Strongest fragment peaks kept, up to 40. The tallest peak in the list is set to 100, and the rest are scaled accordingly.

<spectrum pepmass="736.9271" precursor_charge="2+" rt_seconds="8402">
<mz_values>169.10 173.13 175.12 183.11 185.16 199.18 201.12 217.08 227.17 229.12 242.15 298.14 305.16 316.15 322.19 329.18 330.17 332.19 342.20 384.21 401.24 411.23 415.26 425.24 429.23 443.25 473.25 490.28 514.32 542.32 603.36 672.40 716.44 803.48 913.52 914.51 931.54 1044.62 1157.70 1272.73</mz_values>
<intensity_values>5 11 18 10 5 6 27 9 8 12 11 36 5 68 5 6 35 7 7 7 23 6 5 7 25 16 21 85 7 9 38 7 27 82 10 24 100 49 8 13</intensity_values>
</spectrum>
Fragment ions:
175.12  y1
322.19  y2
490.28  y4
603.36  y5
716.44  y6
803.48  y7
931.54  y8
1044.62  y9
1157.70  y10
1272.73  y11
201.12  b2
316.15  b3
429.23  b4
542.32  b5
305.16  y2-17
473.25  y4-17
913.52  y8-18
914.51  y8-17
183.11  b2-18
298.14  b3-18
411.23  b4-18
173.13  a2
401.24  a4
514.32  a5
169.10  PA internal
199.18  LL-28 internal
217.08  TD internal
227.17  LL internal
229.12  DL internal
242.15  LQ internal
329.18  LQS internal
330.17  TDL internal
342.20  DLL internal
443.25  TDLL internal
Shortlist:
1. VTDLLQSLLPAFR: 99%
Modifications: none | Calculated monoisotopic mass: 1471.8399 Da | Matched intensity: 95% | Bond coverage: 10 of 12 | Organism: Ruegeria pomeroyi | Measured neutral mass: 1471.840 Da

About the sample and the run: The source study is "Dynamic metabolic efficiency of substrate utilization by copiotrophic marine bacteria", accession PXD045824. Species listed for the study: Alteromonas macleodii and Ruegeria pomeroyi DSS-3. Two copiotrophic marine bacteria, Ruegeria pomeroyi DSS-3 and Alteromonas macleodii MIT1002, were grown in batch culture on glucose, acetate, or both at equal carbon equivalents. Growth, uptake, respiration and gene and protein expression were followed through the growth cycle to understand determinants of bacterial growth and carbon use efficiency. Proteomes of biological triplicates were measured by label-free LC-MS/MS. The proteins underwent trypsin digestion. Spectrometer: Orbitrap Fusion.